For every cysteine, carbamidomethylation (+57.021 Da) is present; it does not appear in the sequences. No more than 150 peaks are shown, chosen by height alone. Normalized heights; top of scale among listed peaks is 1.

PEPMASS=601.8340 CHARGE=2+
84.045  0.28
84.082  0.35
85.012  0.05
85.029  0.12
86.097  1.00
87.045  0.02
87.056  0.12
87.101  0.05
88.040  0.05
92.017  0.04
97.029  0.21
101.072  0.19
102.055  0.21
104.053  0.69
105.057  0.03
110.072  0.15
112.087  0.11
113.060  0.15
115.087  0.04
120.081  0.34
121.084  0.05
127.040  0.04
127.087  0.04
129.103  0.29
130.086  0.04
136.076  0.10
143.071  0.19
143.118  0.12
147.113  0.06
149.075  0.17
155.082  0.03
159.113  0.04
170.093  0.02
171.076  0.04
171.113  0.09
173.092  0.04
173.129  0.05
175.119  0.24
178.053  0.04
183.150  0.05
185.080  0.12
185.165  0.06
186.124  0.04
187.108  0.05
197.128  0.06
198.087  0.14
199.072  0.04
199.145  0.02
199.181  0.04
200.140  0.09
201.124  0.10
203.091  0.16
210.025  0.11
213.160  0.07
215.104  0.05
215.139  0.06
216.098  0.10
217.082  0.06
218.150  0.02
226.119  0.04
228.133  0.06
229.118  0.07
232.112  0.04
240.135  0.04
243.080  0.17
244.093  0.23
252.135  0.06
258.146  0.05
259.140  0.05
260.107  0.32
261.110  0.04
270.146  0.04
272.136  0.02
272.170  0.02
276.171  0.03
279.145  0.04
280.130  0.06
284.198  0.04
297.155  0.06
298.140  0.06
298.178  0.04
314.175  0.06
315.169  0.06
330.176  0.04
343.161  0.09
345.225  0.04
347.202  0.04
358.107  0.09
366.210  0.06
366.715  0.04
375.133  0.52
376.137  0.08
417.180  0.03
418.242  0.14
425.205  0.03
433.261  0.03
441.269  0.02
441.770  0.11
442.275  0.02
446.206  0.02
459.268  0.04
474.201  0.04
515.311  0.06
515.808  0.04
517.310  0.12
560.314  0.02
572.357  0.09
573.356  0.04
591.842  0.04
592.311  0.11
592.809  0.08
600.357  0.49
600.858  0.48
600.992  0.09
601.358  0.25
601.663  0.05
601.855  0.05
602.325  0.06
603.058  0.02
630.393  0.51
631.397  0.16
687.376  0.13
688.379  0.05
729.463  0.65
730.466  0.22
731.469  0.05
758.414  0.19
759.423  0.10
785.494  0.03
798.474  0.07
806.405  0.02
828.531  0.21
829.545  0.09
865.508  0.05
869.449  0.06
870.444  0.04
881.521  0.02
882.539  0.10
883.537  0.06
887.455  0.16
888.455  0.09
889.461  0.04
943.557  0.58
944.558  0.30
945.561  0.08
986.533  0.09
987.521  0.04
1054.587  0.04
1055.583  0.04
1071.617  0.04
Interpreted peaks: 175.12 y1 +R, 347.20 y3 +AT, 418.24 y4 +A, 517.31 y5 +V, 630.39 y6 +I, 729.46 y7 +V, 828.53 y8 +V, 943.56 y9 +D, 1071.62 y10 +Q, 260.11 b2 +MQ, 375.13 b3 +D, 474.20 b4 +V, 259.14 y2-NH3, 330.18 y3-NH3, 1054.59 y10-NH3, 243.08 b2-NH3, 358.11 b3-NH3, 232.11 a2, 446.21 a4, 143.12 int. VA-CO, 155.08 int. AT-H2O, 171.11 int. VA, 173.09 int. AT, 185.17 int. VI-CO, 187.11 int. DV-CO, 199.15 int. VV, 213.16 int. VI, 215.10 int. DV, 216.10 int. QD-CO, 244.09 int. QD, 284.20 int. IVA, 343.16 int. QDV, 84.05 immonium Q-NH3, 86.10 immonium L/I, 88.04 immonium D, 101.07 immonium Q, 104.05 immonium M, 112.09 immonium R-NH3, 87.10 immonium L/I iso1, 105.06 immonium M iso1, 261.11 b2 iso1, 376.14 b3 iso1, 631.40 y6 iso1, 730.47 y7 iso1, 731.47 y7 iso2, 944.56 y9 iso1, 945.56 y9 iso2, 1055.58 y10-NH3 iso1
Top hit: MQDVVIVAATR (confidence 99%)
Theoretical neutral mass: 1201.6489 Da
Precursor error: +3.8 ppm
Matched intensity: 48%
Backbone bonds with an ion: 9 of 10
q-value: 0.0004
Neutral mass: 1201.653 Da

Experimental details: Proteins were subjected to digestion with trypsin. The instrument was Q Exactive HF, and the fragmentation method was HCD.